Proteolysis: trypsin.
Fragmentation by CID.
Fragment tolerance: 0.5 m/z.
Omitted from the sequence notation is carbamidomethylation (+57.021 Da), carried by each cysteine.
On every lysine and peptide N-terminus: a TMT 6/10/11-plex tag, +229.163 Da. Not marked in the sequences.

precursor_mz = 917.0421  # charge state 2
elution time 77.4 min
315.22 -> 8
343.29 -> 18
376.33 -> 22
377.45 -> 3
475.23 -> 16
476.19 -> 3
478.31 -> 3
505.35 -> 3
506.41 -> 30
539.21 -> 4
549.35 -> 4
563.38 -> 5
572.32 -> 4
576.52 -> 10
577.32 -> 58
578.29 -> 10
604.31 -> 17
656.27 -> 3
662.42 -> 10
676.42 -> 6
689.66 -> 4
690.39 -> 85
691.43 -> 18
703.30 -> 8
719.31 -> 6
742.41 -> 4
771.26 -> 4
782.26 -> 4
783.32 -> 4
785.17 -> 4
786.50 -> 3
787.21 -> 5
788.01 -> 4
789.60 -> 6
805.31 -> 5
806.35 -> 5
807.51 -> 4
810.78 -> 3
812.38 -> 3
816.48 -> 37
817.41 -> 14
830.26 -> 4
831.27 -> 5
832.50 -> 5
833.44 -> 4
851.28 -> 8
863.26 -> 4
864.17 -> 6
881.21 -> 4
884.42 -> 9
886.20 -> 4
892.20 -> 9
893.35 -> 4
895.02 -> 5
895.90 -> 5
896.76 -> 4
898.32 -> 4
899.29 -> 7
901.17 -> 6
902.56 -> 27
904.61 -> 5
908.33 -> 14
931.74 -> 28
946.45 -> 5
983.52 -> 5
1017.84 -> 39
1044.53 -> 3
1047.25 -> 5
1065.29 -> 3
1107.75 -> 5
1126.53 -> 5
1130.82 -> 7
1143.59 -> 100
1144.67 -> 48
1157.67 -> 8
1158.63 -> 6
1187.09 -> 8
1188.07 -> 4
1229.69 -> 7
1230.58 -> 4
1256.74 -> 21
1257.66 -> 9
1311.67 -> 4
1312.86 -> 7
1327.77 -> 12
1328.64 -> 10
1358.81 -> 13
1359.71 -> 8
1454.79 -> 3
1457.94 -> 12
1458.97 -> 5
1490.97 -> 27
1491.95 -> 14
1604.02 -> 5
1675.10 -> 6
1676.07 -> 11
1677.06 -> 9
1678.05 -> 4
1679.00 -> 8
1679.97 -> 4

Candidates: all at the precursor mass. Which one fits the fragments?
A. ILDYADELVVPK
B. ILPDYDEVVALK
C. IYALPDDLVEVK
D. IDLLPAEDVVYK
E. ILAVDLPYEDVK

C, IYALPDDLVEVK. Series b and y, matched ions: 7 for A, 7 for B, 22 for C, 5 for D and 9 for E.

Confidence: 0.99
Annotation:
315.22	a1
343.29	b1
376.33	y1
377.45	y1 isotope
475.23	y2
476.19	y2 isotope
478.31	a2
506.41	b2
549.35	a3
577.32	b3
578.29	b3 isotope
604.31	y3
662.42	a4
690.39	b4
691.43	b4 isotope
703.30	y4
816.48	y5
817.41	y5 isotope
884.42	b6-H2O
902.56	b6
908.33	prec-H2O²⁺
931.74	y6
1017.84	b7
1130.82	b8
1143.59	y8
1144.67	y8 isotope
1229.69	b9
1230.58	b9 isotope
1256.74	y9
1257.66	y9 isotope
1327.77	y10
1328.64	y10 isotope
1358.81	b10
1359.71	b10 isotope
1457.94	b11
1458.97	b11 isotope
1490.97	y11
1491.95	y11 isotope